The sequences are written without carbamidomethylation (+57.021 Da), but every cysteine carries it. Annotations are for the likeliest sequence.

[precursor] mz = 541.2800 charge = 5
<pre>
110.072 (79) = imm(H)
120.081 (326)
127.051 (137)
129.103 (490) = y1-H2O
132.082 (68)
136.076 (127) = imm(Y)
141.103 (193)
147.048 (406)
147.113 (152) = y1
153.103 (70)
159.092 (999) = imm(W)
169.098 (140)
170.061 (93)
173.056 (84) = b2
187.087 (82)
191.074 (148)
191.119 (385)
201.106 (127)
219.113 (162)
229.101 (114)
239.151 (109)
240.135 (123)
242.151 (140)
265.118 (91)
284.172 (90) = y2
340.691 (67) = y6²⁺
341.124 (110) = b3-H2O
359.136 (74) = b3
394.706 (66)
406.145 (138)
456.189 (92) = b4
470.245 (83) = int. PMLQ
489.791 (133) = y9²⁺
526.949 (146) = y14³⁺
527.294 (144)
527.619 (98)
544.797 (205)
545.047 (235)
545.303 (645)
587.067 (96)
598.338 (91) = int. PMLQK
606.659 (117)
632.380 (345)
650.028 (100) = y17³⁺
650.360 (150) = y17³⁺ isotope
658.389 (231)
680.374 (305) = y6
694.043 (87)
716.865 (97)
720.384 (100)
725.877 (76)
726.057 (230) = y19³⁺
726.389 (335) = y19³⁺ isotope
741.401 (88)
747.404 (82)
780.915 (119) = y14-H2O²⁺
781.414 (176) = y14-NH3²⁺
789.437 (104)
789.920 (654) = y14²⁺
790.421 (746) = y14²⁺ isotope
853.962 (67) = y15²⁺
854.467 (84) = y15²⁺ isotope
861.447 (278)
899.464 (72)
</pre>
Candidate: GDWPAPMLQKPPYQDGLKPEGIHK
Probability: 0.90
Modifications: none; Molecular formula: C124H188N32O34S; Species: Homo sapiens; Measured neutral mass: 2701.364 Da; Order taken from the database: G1-D2, P6-M7, L8-Q9, P11-D15, G16-K18, P19-I22

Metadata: The specimen is from Homo sapiens. Fragmentation was done with HCD.